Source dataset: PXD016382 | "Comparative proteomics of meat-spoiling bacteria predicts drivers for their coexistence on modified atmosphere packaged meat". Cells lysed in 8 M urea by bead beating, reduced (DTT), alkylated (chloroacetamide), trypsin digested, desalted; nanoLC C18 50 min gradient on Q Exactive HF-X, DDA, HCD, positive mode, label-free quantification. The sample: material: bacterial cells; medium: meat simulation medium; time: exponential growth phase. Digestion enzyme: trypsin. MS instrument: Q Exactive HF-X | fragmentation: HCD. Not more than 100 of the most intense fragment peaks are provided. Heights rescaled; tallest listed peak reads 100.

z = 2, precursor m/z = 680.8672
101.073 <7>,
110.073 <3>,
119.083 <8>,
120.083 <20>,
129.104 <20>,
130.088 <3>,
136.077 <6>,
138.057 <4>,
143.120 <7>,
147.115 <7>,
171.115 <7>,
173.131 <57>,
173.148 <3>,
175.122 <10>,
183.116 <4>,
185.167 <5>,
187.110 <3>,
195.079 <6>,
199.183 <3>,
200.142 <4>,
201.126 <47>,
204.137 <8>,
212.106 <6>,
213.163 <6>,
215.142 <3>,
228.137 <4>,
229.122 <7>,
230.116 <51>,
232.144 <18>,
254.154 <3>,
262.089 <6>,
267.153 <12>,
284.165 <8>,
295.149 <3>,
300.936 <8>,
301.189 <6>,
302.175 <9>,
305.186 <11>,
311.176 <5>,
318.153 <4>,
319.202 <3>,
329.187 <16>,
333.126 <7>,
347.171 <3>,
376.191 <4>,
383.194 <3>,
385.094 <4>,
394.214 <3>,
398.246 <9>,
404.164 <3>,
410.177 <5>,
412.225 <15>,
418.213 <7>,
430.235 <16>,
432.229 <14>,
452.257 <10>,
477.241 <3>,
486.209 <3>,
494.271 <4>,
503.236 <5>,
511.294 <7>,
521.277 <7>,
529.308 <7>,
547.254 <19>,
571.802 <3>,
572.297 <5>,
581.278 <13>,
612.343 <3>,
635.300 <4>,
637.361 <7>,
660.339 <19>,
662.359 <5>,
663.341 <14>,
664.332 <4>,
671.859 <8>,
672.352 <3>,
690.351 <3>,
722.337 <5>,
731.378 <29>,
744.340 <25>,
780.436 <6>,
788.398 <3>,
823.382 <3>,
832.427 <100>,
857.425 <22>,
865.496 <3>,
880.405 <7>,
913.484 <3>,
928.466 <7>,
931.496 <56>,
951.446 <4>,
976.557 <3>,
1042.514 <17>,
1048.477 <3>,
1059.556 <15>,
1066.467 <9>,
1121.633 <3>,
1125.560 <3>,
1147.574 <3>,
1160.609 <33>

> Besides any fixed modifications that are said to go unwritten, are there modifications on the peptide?
No, none.

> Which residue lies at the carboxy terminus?
R = arginine.

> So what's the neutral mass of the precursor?
(m/z − 1.00728) × 2 = 1359.720 Da.

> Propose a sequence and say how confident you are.
TVTQVTALDEAGR - firm

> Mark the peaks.
y1 175.122
y2 232.144
y4 432.229
y5 547.254
y6 660.339
y7 731.378
y8 832.427
y9 931.496
y10 1059.556
y11 1160.609
b2 201.126
b3 302.175
b4 430.235
b5 529.308
y9-H2O 913.484
y10-H2O(2+) 521.277
y11-H2O(2+) 571.802
y11-NH3(2+) 572.297
b2-H2O 183.116
b3-H2O 284.165
b4-H2O 412.225
b5-H2O 511.294
b6-H2O 612.343
a2 173.131
precursor-H2O(2+) 671.859
precursor-NH3(2+) 672.352
int QV-CO 200.142
int TQ-H2O 212.106
int QV 228.137
int LD 229.122
int TQ 230.116
int VTQ-H2O 311.176
int VTQ 329.187
Q immonium 101.073
Probable second peptide in the scan: FFDAGTSGGMSGAR, charge 2, m/z 680.81; its peaks: b2 295.149, b3 410.177, y7 635.300, y8 722.337, y9 823.382, y10 880.405, y11 951.446, y12 1066.467